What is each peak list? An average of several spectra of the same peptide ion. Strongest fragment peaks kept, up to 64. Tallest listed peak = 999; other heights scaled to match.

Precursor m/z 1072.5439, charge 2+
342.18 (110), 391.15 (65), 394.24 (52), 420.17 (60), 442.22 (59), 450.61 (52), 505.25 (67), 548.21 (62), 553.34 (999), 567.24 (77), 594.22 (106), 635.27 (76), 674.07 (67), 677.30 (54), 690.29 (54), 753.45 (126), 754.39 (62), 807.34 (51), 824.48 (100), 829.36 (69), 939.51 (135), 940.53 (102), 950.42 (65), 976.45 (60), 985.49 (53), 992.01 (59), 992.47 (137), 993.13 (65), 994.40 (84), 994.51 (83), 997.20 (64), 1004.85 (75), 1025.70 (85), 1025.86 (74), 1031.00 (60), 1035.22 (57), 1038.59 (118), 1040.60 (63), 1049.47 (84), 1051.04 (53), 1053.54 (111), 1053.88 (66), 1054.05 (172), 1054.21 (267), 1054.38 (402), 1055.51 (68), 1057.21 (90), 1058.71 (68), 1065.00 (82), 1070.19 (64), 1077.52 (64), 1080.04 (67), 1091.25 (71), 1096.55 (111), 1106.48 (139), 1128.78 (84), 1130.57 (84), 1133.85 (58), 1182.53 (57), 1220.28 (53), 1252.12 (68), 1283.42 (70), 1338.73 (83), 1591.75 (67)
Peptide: ASAC(+57.02)GFGGVDALVDATVPPAIR (90%)
Modifications: carbamidomethylation on C4 | Molecular formula: C93H150N26O30S | Theoretical neutral mass: 2143.0732 Da | Intensity explained: 30% | Order not fixed by the main ion series: A1-F6, G7-V9, D10-L12, T16-V17, P18-R22
Ion assignments: 553.34 (y5) | 594.22 (b6) | 753.45 (y7) | 807.34 (b9) | 824.48 (y8) | 939.51 (y9) | 940.53 (y9 M+1) | 1038.59 (y10) | 1106.48 (b12) | 1591.75 (b17)

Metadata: Sample species: Zea mays. Fragmentation type: CID.